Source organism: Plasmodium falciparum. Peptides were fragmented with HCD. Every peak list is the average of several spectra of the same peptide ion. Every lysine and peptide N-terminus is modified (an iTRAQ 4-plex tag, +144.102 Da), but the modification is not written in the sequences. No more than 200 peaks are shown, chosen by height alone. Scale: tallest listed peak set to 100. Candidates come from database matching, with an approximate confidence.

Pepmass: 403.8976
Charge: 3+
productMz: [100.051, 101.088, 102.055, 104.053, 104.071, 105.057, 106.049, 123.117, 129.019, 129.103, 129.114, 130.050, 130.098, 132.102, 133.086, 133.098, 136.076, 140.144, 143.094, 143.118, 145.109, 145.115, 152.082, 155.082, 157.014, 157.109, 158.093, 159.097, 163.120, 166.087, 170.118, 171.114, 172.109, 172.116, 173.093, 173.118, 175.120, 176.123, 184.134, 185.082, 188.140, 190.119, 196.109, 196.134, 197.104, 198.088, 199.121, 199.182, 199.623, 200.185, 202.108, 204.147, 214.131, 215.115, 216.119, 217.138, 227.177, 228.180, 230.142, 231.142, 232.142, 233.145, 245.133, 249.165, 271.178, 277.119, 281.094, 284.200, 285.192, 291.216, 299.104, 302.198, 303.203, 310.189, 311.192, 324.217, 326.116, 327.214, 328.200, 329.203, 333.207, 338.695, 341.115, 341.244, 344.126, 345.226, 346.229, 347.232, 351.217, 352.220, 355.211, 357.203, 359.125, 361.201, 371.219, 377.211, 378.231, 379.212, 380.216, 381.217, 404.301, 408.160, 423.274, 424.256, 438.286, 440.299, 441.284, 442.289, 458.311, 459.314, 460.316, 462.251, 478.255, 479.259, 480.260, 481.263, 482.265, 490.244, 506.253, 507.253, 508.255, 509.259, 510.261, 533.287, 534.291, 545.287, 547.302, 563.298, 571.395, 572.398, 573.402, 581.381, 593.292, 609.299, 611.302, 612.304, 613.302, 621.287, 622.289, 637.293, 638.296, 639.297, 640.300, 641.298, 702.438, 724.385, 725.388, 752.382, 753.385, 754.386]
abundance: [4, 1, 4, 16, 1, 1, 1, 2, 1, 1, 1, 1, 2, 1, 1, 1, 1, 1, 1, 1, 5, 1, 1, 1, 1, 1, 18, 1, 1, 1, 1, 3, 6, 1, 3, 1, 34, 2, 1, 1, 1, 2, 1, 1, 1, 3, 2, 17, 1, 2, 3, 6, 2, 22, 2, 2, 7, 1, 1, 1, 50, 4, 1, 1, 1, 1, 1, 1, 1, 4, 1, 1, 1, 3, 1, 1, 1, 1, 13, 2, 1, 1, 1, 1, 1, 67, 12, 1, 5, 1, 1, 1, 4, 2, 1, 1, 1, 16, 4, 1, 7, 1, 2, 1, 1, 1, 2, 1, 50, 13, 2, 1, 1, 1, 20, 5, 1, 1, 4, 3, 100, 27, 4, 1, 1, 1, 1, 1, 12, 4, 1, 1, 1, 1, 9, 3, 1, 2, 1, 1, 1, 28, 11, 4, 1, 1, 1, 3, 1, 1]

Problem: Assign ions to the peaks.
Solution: 175.120 = y1 | 345.226 = y3 | 458.311 = y4 | 571.395 = y5 | 702.438 = y6 | 232.142 = b1 | 379.212 = b2 | 508.255 = b3 | 639.297 = b4 | 752.382 = b5 | 157.109 = y1-H2O | 158.093 = y1-NH3 | 214.131 = y2-H2O | 215.115 = y2-NH3 | 327.214 = y3-H2O | 328.200 = y3-NH3 | 440.299 = y4-H2O | 441.284 = y4-NH3 | 361.201 = b2-H2O | 490.244 = b3-H2O | 621.287 = b4-H2O | 204.147 = a1 | 351.217 = a2 | 480.260 = a3 | 611.302 = a4 | 724.385 = a5 | 143.118 = LG-CO internal | 171.114 = LG internal | 199.182 = LI-CO internal | 217.138 = ML-CO internal | 227.177 = LI internal | 245.133 = ML internal | 277.119 = FE internal | 284.200 = ILG internal | 408.160 = FEM internal | 102.055 = immonium E | 104.053 = immonium M | 129.114 = immonium R | 145.109 = cleaved tag | 105.057 = immonium M+i | 159.097 = y1-NH3+i | 172.116 = LG internal+i | 176.123 = y1+i | 200.185 = LI-CO internal+i | 216.119 = y2-NH3+i | 228.180 = LI internal+i | 233.145 = b1+i | 329.203 = y3-NH3+i | 346.229 = y3+i | 347.232 = y3+2i | 352.220 = a2+i | 380.216 = b2+i | 381.217 = b2+2i | 442.289 = y4-NH3+i | 459.314 = y4+i | 460.316 = y4+2i | 481.263 = a3+i | 482.265 = a3+2i | 509.259 = b3+i | 510.261 = b3+2i | 572.398 = y5+i | 573.402 = y5+2i | 612.304 = a4+i | 613.302 = a4+2i | 622.289 = b4-H2O+i | 640.300 = b4+i | 641.298 = b4+2i | 725.388 = a5+i | 753.385 = b5+i | 754.386 = b5+2i

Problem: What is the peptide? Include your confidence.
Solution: SFEMLILGR
How sure: confident, 99%
Next best: none close

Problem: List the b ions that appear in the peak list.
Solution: b1, b2, b3, b4 and b5.